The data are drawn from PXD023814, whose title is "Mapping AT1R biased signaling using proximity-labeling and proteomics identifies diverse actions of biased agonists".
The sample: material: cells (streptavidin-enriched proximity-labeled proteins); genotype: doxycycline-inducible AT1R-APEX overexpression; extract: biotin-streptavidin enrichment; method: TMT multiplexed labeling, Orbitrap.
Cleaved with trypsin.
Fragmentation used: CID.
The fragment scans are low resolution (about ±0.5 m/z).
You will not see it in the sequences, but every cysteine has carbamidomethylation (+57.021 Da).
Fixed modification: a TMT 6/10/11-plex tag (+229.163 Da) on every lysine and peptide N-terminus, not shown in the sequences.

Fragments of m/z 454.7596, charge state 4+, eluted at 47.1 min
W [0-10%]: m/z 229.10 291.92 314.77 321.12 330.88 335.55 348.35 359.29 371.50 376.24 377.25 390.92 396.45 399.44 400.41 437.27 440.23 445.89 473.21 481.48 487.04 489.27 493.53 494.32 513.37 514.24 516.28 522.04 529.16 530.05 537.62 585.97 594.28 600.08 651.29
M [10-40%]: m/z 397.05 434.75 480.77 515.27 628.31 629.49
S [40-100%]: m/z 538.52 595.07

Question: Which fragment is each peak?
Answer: 376.24: y(1) | 399.44: y(4)(2+) | 480.77: y(5)(2+) | 538.52: y(6)(2+) | 595.07: y(7)(2+) | 397.05: y(7)(3+) | 651.29: y(8)(2+) | 434.75: y(8)(3+) | 515.27: b(3) | 628.31: b(4) | 371.50: b(5)(2+) | 377.25: y(1) 13C | 516.28: b(3) 13C | 629.49: b(4) 13C

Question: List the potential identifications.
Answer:
#1 GIDILDYHFHK [99%]

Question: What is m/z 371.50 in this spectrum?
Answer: m/z: 371.50 | Ion: b(5)(2+) | Description: the first 5 residues (GIDIL), charge 2+